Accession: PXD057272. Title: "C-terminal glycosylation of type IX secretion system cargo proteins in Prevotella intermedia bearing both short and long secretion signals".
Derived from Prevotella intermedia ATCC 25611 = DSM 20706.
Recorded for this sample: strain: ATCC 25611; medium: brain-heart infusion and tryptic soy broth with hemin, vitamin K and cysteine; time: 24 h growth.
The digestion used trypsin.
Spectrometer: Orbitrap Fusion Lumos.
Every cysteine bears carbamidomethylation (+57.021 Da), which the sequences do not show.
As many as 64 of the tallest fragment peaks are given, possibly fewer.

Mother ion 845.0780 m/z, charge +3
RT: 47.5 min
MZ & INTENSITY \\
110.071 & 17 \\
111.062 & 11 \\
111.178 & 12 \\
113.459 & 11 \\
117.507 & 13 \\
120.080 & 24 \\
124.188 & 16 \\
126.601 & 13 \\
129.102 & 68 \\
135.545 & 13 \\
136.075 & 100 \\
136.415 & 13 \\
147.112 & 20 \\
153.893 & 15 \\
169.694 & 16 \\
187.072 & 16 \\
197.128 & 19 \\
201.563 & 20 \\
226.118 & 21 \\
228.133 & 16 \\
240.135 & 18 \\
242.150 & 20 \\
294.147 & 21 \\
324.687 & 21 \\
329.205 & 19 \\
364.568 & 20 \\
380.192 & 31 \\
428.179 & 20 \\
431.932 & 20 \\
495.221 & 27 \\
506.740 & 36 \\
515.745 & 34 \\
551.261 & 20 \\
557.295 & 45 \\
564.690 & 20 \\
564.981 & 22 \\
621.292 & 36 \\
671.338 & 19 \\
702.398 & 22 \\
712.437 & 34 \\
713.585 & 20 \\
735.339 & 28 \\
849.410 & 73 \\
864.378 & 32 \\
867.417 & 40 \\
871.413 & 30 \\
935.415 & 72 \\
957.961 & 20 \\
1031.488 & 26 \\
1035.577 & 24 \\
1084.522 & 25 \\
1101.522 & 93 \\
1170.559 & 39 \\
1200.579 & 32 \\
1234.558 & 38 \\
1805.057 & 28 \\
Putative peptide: EHIDLTGTYAVVGEIAENPETM(ox)K (confidence 0.99)
Mods: oxidation on M22; Calculated mass: 2532.2054 Da; Bond coverage: 13 of 22; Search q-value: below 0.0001; Neutral mass: 2532.212 Da
Fragment ions: 136.075 = immonium Y; 1101.522 = b10; 849.410 = b8-H2O; 935.415 = y8; 129.102 = y1-H2O; 557.295 = y5-CH4SO; 867.417 = b8; 1170.559 = y11-CH4SO; 1234.558 = y11; 506.740 = b9-H2O++; 621.292 = y5; 515.745 = b9++; 1200.579 = b11; 864.378 = y7; 380.192 = b3; 871.413 = y8-CH4SO; 735.339 = y6; 495.221 = b4; 1031.488 = y9-NH3; 294.147 = y2; 551.261 = b10++; 147.112 = y1; 671.338 = y6-CH4SO; 110.071 = immonium H; 187.072 = internal GE